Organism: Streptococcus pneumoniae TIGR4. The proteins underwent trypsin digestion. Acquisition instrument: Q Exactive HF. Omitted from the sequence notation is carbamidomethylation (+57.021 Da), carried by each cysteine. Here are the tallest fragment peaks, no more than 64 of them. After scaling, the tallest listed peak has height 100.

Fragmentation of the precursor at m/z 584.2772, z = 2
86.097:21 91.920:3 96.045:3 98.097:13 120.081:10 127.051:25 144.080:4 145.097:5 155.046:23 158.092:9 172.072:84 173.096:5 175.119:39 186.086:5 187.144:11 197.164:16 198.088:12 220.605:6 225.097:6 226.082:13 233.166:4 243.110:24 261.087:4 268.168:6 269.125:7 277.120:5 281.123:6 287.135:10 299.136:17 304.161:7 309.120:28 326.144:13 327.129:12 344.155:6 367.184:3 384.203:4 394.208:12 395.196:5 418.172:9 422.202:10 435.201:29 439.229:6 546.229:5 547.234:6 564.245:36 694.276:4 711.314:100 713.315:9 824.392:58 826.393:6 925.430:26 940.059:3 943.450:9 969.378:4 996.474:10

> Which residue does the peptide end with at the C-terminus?
The residue is arginine (R).

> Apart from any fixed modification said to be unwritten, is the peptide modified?
Nope.

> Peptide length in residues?
Length: 10 residues.

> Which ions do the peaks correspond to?
175.119 is y(1) +R | 304.161 is y(2) +E | 435.201 is y(3) +M | 564.245 is y(4) +E | 711.314 is y(5) +F | 824.392 is y(6) +L | 925.430 is y(7) +T | 996.474 is y(8) +A | 172.072 is b(2) +GN | 243.110 is b(3) +A | 344.155 is b(4) +T | 158.092 is y(1)-17 | 287.135 is y(2)-17 | 418.172 is y(3)-17 | 546.229 is y(4)-18 | 694.276 is y(5)-17 | 155.046 is b(2)-17 | 225.097 is b(3)-18 | 226.082 is b(3)-17 | 326.144 is b(4)-18 | 327.129 is b(4)-17 | 439.229 is b(5)-18 | 144.080 is a(2) | 186.086 is internal NA | 277.120 is internal FE | 86.097 is immonium L/I | 120.081 is immonium F

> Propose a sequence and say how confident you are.
GNATLFEMER
Certainty: 0.99

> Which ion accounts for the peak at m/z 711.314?
That peak, m/z 711.314, is y(5): the last 5 residues (FEMER), charge 1+.

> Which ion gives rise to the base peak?
Assignment for m/z 711.314: y(5), i.e. the last 5 residues (FEMER), charge 1+.

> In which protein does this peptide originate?
ABC transporter, ATP-binding/permease protein (SP_2075, A0A0H2USC5), residues 427 to 436.

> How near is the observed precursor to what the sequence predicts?
Using the theoretical m/z of 584.2768, one obtains an error of +0.7 ppm.